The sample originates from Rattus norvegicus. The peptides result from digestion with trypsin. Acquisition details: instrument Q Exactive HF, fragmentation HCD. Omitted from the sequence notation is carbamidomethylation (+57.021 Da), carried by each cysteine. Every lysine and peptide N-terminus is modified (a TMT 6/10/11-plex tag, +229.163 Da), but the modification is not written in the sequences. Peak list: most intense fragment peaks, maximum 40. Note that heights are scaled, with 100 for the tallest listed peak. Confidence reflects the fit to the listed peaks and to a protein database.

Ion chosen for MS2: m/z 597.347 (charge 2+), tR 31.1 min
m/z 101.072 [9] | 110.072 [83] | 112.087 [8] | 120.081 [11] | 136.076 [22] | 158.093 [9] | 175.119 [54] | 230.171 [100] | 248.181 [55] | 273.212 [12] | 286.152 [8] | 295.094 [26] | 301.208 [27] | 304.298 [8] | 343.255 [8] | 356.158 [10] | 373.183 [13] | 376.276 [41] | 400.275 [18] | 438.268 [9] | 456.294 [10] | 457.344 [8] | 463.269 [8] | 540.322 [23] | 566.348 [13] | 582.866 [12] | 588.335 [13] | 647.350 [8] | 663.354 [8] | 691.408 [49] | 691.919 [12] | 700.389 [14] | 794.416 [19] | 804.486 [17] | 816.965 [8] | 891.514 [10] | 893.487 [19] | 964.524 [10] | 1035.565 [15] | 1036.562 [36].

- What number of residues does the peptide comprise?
  9 amino acid residues.

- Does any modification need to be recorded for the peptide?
  None.

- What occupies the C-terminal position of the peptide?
  Arginine [R].

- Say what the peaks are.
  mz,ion
175.119,y1 +R
647.350,y6
794.416,y7 +F
893.487,y8 +V
301.208,b1 +A
400.275,b2 +V
691.408,b5 +FSG
804.486,b6 +I
891.514,b7 +S
158.093,y1-NH3
286.152,y2-NH3
373.183,y3-NH3
273.212,a1
588.335,prec-H2O++
101.072,Q immonium
112.087,R-NH3 immonium
120.081,F immonium
230.171,intact tag

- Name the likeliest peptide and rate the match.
  1. AVFSGISQR	99%

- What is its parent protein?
  Histone-lysine N-methyltransferase 2D (Kmt2d, A0A0G2JVD6), residues 163 to 171 (not unique: other genes encoding it, 1).

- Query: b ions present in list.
  b1, b2, b5, b6 and b7.